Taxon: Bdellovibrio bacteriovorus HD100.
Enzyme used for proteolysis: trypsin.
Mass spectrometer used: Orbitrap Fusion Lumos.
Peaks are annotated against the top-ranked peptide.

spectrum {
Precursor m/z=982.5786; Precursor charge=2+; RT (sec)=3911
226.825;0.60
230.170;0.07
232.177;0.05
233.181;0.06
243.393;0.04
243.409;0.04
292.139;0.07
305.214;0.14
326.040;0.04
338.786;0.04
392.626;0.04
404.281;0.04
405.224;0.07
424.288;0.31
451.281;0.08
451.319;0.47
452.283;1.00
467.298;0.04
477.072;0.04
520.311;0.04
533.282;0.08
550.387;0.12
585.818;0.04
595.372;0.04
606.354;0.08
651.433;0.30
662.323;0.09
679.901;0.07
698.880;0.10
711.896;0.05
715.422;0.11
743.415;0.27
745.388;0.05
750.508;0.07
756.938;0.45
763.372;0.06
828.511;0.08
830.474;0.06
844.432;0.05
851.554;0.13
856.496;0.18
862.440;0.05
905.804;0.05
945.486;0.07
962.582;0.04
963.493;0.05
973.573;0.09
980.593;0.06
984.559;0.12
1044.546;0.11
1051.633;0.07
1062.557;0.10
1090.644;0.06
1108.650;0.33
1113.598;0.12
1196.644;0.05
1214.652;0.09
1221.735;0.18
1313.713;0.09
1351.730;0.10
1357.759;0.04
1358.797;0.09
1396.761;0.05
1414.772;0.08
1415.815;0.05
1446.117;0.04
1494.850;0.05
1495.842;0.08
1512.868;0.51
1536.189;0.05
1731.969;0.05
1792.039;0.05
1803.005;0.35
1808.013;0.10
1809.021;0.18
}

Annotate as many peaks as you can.
451.32 [y1 +K[TMTpro]] | 550.39 [y2 +V] | 651.43 [y3 +T] | 750.51 [y4 +V] | 851.55 [y5 +T] | 980.59 [y6 +E] | 1051.63 [y7 +A] | 1108.65 [y8 +G] | 1221.74 [y9 +L] | 1358.80 [y10 +H] | 679.90 [y10^2+] | 1415.82 [y11 +G] | 1512.87 [y12 +P] | 756.94 [y12^2+] | 452.28 [b1 +[TMTpro]-F] | 606.35 [b3 +PG] | 743.42 [b4 +H] | 856.50 [b5 +L] | 984.56 [b7 +GA] | 1113.60 [b8 +E] | 1214.65 [b9 +T] | 1313.71 [b10 +V] | 1414.77 [b11 +T] | 962.58 [y6-18] | 1090.64 [y8-18] | 1494.85 [y12-18] | 1196.64 [b9-18] | 1396.76 [b11-18] | 698.88 [b11-18^2+] | 424.29 [a1] | 715.42 [a4] | 973.57 [precursor-18^2+] | 292.14 [internal-PGH] | 405.22 [internal-PGHL] | 533.28 [internal-PGHLGA] | 305.21 [whole tag] | 1495.84 [y12-18 M+1]

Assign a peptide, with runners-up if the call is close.
[TMTpro]-FPGHLGAETVTVK[TMTpro]
ID confidence: 0.99
Not ruled out: none